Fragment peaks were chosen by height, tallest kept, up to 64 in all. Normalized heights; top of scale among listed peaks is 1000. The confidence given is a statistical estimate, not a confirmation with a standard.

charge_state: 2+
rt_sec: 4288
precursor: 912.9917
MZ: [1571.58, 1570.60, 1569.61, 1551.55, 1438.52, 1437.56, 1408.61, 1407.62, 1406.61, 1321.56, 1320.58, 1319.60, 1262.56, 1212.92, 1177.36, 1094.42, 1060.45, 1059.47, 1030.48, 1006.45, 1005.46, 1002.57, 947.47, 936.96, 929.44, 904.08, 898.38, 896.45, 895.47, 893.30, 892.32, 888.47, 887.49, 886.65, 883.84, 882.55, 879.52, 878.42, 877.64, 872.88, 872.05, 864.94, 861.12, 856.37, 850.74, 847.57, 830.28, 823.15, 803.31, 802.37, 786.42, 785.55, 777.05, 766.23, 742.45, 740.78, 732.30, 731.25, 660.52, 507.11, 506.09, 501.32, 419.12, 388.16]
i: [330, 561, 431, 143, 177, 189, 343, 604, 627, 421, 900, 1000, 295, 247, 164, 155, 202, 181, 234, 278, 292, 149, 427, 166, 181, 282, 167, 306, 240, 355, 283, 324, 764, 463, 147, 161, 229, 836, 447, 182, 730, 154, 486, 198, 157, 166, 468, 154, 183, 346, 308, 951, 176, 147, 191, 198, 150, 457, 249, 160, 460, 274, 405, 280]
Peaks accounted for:
y3	388.16
y4	501.32
y6	731.25
y7	802.37
y9	1002.57
y10	1059.47
y12	1319.60
y12 2+	660.52
y13	1406.61
y14	1569.61
y14 2+	785.55
b3	419.12
b4	506.09
b6	766.23
b7	823.15
b10	1094.42
b13	1437.56
y8-NH3	898.38
b8-H2O	892.32
b9-H2O	1005.46
precursor-H2O 2+	904.08
b4 isotope	507.11
y6 isotope	732.30
y7 isotope	803.31
y12 isotope	1320.58
y13 isotope	1407.62
b13 isotope	1438.52
Proposed sequence: (cam)-VVYSPYGSLATEILQK
ID confidence: 70%
Lower-ranked matches: other [30%]

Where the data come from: Recorded for this sample: material: liver. The digest was prepared with trypsin. Tandem mass spectra were obtained by CID. Fragment m/z values are accurate only to about 0.5.